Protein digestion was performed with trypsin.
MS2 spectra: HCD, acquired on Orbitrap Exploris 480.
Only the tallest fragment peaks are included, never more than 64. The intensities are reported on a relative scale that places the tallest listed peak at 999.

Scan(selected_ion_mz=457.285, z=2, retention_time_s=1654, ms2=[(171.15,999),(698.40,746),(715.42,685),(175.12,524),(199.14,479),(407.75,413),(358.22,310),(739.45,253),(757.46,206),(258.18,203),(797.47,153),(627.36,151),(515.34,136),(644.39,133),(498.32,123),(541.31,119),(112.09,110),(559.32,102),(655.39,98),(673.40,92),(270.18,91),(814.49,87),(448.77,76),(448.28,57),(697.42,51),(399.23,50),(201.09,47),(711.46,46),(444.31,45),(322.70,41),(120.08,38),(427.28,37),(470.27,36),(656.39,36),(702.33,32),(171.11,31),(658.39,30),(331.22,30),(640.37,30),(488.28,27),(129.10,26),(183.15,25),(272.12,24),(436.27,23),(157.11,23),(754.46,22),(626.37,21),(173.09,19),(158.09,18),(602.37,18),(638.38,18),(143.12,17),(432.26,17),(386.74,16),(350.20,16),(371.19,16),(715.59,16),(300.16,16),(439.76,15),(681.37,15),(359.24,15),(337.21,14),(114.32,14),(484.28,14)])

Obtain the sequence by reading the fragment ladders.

In neutral form, the 2+ precursor at m/z 457.285 has a mass of 912.555 Da.

y series, read from the C-terminus, beginning at water plus a proton (19.018):
y1 175.12: +156.10 = R
y2 331.22: +156.10 = R
y3 444.31: +113.09 = L/I
y4 515.34: +71.03 = A
y5 644.39: +129.05 = E
y6 715.42: +71.03 = A
y7 814.49: +99.07 = V
Delta (MH+ - last y): 99.07 = V

b ions: N-terminus first, starting mass one proton (1.007):
b2 199.14: +198.13 = maybe V + V
b3 270.18: +71.04 = A
b5 470.27: +200.09 = a gap that could be A + E
b7 739.45: +269.18 = a gap that could be L/I + R
End of the b ladder to MH+ - H2O: 156.10 = R

Match = VVAEALRR, mass (calc.) = 912.550 Da. The steps do not tell L from I, so the letters chosen there are not shown by the ladders.

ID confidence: 99%
Annotated peaks: 112.09 imm. R-NH3, 143.12 internal VA-CO, 157.11 y1-H2O, 158.09 y1-NH3, 171.11 internal VA, 171.15 a2, 173.09 internal AE-CO, 175.12 y1, 199.14 b2, 201.09 internal AE, 258.18 y4^2+, 270.18 b3, 272.12 internal AEA, 300.16 internal VAE, 322.70 y5^2+, 331.22 y2, 358.22 y6^2+, 407.75 y7^2+, 427.28 y3-NH3, 444.31 y3, 448.28 precursor-H2O^2+, 448.77 precursor-NH3^2+, 470.27 b5, 498.32 y4-NH3, 515.34 y4, 626.37 y5-H2O, 627.36 y5-NH3, 644.39 y5, 697.42 y6-H2O, 698.40 y6-NH3, 711.46 a7, 715.42 y6, 739.45 b7, 797.47 y7-NH3, 814.49 y7